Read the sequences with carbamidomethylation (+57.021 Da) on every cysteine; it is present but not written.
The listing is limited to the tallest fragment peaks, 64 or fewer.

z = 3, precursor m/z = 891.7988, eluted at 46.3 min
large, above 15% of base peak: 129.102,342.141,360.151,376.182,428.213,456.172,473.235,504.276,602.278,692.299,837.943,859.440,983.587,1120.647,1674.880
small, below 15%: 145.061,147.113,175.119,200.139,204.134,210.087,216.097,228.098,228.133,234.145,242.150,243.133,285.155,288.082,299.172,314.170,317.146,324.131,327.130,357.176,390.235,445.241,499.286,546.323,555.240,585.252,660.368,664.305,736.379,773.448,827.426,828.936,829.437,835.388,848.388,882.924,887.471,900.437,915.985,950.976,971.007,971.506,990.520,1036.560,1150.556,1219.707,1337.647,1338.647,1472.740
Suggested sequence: [Carbamyl]-TTNIELQGVPNDEVHPLLGVKGDGK
Certainty: 0.99
Monoisotopic mass: 2672.3770 Da; Mass error: -0.9 ppm; Matched intensity: 77%; From protein: Retinoblastoma-binding protein 5 (RBBP5, Q15291); Location: 454-478; Residues the ladder does not order: T2-N3, L6-Q7, P10-E13, P16-L17, G19-V20, G22-D23
Interpreted peaks: 129.102 y1-H2O, 145.061 b1, 147.113 y1, 200.139 internal NI-CO, 204.134 y2, 216.097 internal TN, 228.098 b2-H2O, 228.133 internal NI, 242.150 internal LQ, 243.133 internal IE, 285.155 internal QGV, 299.172 internal LQG, 327.130 internal PND, 342.141 b3-H2O, 357.176 internal NIE, 360.151 b3, 376.182 y4, 428.213 internal ELQG, 445.241 a4, 456.172 internal PNDE, 473.235 b4, 504.276 y5, 555.240 internal PNDEV, 585.252 b5-NH3, 602.278 b5, 660.368 y7, 692.299 internal PNDEVH, 773.448 y8, 828.936 y16-H2O++, 829.437 y16-NH3++, 837.943 y16++, 887.471 y17++, 900.437 b8, 915.985 y18++, 950.976 b17++, 971.007 y19-H2O++, 971.506 y19-NH3++, 983.587 y10, 1036.560 y20++, 1120.647 y11, 1219.707 y12, 1674.880 y16

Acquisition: Sampled organism(s): Homo sapiens. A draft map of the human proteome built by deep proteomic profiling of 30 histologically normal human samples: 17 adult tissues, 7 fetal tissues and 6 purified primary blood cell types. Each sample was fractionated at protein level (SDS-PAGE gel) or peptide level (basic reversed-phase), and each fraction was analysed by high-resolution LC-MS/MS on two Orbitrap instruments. Experimental condition: clinical group: histologically normal; time: fetal; material: testis; extract: basic reversed-phase peptide fractionation; method: basic reversed-phase fractionation, LTQ Orbitrap Elite; fraction: 05. Protease used: trypsin. Fragmentation was done with HCD.